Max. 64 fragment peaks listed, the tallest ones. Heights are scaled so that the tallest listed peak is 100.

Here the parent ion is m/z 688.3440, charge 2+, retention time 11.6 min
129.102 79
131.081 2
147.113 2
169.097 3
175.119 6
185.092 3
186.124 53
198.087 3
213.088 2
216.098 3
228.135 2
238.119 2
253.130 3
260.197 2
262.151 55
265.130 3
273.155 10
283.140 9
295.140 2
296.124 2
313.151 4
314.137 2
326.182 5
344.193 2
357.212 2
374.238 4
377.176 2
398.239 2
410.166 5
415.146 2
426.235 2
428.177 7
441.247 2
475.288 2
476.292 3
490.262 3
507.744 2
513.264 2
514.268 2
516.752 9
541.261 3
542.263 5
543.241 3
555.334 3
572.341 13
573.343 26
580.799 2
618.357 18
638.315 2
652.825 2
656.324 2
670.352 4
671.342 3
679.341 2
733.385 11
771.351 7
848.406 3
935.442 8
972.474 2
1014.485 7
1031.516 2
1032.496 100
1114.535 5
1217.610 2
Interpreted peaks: {"y1 +R": 175.119, "y2 +S": 262.151, "y3 +N[Deamidated]": 377.176, "y4 +L": 490.262, "y5 +K": 618.357, "y6 +D": 733.385, "y7 +D": 848.406, "y8 +S": 935.442, "y9 +P": 1032.496, "y9²⁺": 516.752, "y10²⁺ +K": 580.799, "y11 +G": 1217.610, "y12²⁺ +S": 652.825, "b3 +ASG": 216.098, "b4 +K": 344.193, "b5 +P": 441.247, "b11": 1114.535, "y9-H2O": 1014.485, "y9-H2O²⁺": 507.744, "b3-H2O": 198.087, "b4-H2O": 326.182, "b7-H2O²⁺": 313.151, "a2": 131.081, "precursor-H2O²⁺": 679.341, "internal PS": 185.092, "internal GK": 186.124, "internal SGK": 273.155, "internal DKL": 357.212, "internal PSDD": 415.146, "internal PSDDK": 543.241, "internal PSDDKL": 656.324}
Hits:
1. ASGKPSDDKLN[Deamidated]SR (0.99)
PTMs: deamidation on N11
Molecular formula: C55H94N18O23
Theoretical neutral mass: 1374.6739 Da
Precursor error: -0.3 ppm
Matched intensity: 61%
Bonds covered: 12 of 12
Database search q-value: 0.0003
Protein's organism: Mus musculus
Measured neutral mass: 1374.673 Da
Order not fixed by the main ion series: none

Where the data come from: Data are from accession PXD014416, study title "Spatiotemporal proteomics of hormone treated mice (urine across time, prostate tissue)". This one is from Mus musculus. Conditions of this sample: material: prostate; treatment: untreated; time: 8 weeks. The proteins had been digested by trypsin. How were the spectra acquired? On Q Exactive, using HCD.